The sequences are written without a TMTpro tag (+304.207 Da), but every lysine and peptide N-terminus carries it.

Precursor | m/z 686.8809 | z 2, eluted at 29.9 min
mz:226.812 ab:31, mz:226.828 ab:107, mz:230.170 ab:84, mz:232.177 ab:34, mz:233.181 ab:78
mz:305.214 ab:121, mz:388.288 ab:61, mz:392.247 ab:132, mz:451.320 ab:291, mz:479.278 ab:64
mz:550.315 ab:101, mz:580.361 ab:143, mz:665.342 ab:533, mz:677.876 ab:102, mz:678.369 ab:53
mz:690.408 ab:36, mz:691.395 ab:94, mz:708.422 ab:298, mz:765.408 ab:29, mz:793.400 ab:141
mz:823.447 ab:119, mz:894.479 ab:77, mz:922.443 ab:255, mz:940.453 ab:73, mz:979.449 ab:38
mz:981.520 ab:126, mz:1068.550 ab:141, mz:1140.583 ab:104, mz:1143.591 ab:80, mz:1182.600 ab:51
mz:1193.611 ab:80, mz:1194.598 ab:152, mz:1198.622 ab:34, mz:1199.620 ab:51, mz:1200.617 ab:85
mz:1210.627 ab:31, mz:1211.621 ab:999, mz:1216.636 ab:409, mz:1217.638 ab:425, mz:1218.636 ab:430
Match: SSADQEK - 0.99
Modified residues: only the fixed ones
Monoisotopic mass: 1371.7491 Da
Share of listed intensity explained: 43%
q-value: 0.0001
Source protein: Elongation factor G 1 (fusA1, Q6MJ13)
Neutral mass: 1371.747 Da
Annotation: 305.214 is cleaved tag, 392.247 is b1, 451.320 is y1, 479.278 is b2, 550.315 is b3, 580.361 is y2, 665.342 is b4, 677.876 is precursor-H2O^2+, 678.369 is precursor-NH3^2+, 690.408 is y3-H2O, 691.395 is y3-NH3, 708.422 is y3, 765.408 is a5, 793.400 is b5, 823.447 is y4, 894.479 is y5, 922.443 is b6, 981.520 is y6

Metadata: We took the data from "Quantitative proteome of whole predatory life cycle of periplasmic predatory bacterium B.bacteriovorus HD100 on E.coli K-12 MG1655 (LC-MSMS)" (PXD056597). The sample comes from Bdellovibrio bacteriovorus HD100. Conditions of this sample: strain: HD100 and K-12 MG1655; material: cell pellet; genotype: wild type; medium: Ca/HEPES buffer. Digestion protease: trypsin. Instrument of acquisition: Orbitrap Fusion Lumos.